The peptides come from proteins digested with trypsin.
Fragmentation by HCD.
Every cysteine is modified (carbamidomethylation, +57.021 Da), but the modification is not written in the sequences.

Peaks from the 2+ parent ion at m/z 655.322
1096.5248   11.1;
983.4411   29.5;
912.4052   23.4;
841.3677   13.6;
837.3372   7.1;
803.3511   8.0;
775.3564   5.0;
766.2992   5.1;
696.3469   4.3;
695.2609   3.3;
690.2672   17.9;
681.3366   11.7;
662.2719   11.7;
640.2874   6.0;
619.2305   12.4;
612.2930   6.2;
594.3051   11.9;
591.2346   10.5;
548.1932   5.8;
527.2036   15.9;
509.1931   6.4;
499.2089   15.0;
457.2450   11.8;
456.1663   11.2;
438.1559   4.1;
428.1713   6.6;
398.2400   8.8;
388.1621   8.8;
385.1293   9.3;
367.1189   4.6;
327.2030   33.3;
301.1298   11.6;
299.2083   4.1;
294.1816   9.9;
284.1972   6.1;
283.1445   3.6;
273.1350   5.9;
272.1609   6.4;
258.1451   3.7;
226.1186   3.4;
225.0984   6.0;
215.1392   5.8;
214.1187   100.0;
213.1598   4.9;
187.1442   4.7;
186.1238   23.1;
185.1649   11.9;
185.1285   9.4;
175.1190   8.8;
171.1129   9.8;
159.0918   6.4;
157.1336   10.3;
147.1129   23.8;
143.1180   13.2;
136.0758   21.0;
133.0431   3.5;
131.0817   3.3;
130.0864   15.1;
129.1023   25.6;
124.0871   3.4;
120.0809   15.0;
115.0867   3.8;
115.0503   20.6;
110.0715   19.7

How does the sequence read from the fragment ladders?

Precursor at m/z 655.322 and 2+, hence neutral mass 1308.629 Da.

Stepping through the y ions from the C-terminus, beginning from water plus a proton (19.018):
y1 147.1129: +128.0951 = K
y2 294.1816: +147.0687 = F
y3 457.2450: +163.0634 = Y
y4 594.3051: +137.0601 = H
y5 681.3366: +87.0315 = S
y6 841.3677: +160.0311 = C(+57.02)
y7 912.4052: +71.0375 = A
y8 983.4411: +71.0359 = A
y9 1096.5248: +113.0837 = L/I
Interval from the last y ion to the full peptide (MH+): 213.11 = a gap consistent with G + R, or N + V

We read the b series from the N-terminus, starting from a proton (1.007):
b? 115.0503: +114.0430 = perhaps N, or G + G
b? 214.1187: +99.0684 = V
b? 327.2030: +113.0843 = L/I
b? 398.2400: +71.0370 = A

That gives {114.0430}VLAACSHYFK; these steps do not settle the rest. L = Leu or Ile.

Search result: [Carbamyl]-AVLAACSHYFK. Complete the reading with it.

- [Carbamyl]-A: calculated 114.043, observed 114.0430
Peptide mass: 1308.628 Da (calculated).

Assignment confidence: 0.99
Fragment matches:
147.1129: y1
294.1816: y2
457.2450: y3
594.3051: y4
681.3366: y5
841.3677: y6
912.4052: y7
983.4411: y8
1096.5248: y9
115.0503: b1
214.1187: b2
327.2030: b3
398.2400: b4
129.1023: y1-H2O
130.0864: y1-NH3
186.1238: a2
299.2083: a3
157.1336: int LA-CO
185.1285: int LA
185.1649: int VL-CO
213.1598: int VL
225.0984: int SH
273.1350: int HY-CO
284.1972: int VLA
301.1298: int HY
367.1189: int CSH-H2O
385.1293: int CSH
388.1621: int SHY
456.1663: int ACSH
548.1932: int CSHY
110.0715: imm H
120.0809: imm F
133.0431: imm C(cam)
136.0758: imm Y